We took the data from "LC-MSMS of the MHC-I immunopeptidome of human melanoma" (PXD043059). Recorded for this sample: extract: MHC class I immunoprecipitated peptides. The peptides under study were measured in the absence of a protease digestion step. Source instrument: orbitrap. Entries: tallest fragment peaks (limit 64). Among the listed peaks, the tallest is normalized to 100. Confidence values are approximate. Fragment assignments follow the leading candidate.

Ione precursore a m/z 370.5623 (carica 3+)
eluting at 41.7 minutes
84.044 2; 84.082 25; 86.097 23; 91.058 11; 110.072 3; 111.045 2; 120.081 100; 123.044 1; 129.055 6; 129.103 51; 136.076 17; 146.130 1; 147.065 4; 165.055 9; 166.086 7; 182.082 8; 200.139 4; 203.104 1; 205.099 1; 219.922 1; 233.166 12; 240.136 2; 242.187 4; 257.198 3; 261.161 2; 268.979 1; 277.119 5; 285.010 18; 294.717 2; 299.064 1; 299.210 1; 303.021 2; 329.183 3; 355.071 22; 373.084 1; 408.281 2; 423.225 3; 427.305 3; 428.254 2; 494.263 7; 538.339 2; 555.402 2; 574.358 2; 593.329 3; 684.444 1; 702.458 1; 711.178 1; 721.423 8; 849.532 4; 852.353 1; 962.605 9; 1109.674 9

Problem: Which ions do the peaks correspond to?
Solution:
* 166.086 = y1+
* 423.225 = y3+
* 494.263 = y4+
* 593.329 = y5+
* 721.423 = y6+
* 849.532 = y7+
* 962.605 = y8+
* 261.161 = b2+
* 408.281 = b7++
* 277.119 = y2-H2O+
* 233.166 = a2+
* 1109.674 = precursor+
* 200.139 = internal AK
* 242.187 = internal LK
* 257.198 = internal KK
* 299.210 = internal KVA
* 329.183 = internal AKE
* 427.305 = internal KKVA
* 428.254 = internal VAKE
* 84.044 = E-H2O immonium
* 84.082 = K-NH3 immonium
* 86.097 = L/I immonium
* 120.081 = F immonium

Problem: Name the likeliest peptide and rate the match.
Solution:
#1 FLKKVAKEF (0.99)

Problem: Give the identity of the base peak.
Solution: The peak at m/z 120.081 comes from F immonium, that is, the immonium ion of phenylalanine.

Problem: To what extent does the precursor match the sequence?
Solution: Against the calculated m/z of 370.5621, the error is +0.5 ppm.